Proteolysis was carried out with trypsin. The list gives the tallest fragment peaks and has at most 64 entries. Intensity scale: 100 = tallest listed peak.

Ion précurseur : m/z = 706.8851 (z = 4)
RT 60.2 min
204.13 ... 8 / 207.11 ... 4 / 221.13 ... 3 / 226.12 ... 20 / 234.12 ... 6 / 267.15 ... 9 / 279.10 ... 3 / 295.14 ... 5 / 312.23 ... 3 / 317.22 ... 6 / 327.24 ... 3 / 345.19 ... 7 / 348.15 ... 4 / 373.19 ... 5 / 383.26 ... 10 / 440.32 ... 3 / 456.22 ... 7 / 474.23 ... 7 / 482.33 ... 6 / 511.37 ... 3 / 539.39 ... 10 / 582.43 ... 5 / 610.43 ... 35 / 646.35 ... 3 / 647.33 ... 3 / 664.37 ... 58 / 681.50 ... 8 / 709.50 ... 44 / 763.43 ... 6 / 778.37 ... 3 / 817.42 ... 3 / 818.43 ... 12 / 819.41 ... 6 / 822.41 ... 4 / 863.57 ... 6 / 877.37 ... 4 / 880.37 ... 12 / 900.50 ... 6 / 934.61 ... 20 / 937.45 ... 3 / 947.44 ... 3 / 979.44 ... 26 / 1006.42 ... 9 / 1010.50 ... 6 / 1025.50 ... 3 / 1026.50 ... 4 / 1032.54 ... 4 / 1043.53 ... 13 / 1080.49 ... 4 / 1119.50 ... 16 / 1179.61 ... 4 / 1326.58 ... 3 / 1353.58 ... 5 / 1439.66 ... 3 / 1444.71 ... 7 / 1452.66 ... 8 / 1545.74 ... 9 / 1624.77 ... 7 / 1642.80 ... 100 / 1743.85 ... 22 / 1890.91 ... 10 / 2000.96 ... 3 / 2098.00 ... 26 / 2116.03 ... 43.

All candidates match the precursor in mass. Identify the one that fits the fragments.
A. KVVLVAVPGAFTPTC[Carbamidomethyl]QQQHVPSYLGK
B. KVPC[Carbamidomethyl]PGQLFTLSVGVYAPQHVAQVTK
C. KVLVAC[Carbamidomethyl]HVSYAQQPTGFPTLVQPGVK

Answer A: KVVLVAVPGAFTPTC[Carbamidomethyl]QQQHVPSYLGK. b and y ion matches: 18 for A, 0 for B and 1 for C.

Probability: 0.99
Peak identities:
mz,ion
204.13,y2
226.12,internal PGA
312.23,internal VVL
317.22,y3
327.24,b3
348.15,internal PSY
373.19,internal PGAF
383.26,internal VLVA
440.32,b4
474.23,internal PGAFT
539.39,b5
582.43,a6
610.43,b6
647.33,y6-NH3
664.37,y6
681.50,a7
709.50,b7
763.43,y7
863.57,b9
900.50,y8
934.61,b10
937.45,y16-NH3^2
1444.71,y12
1545.74,y13
1642.80,y14
1743.85,y15
1890.91,y16
2000.96,y18-H2O
2098.00,y19-H2O
2116.03,y19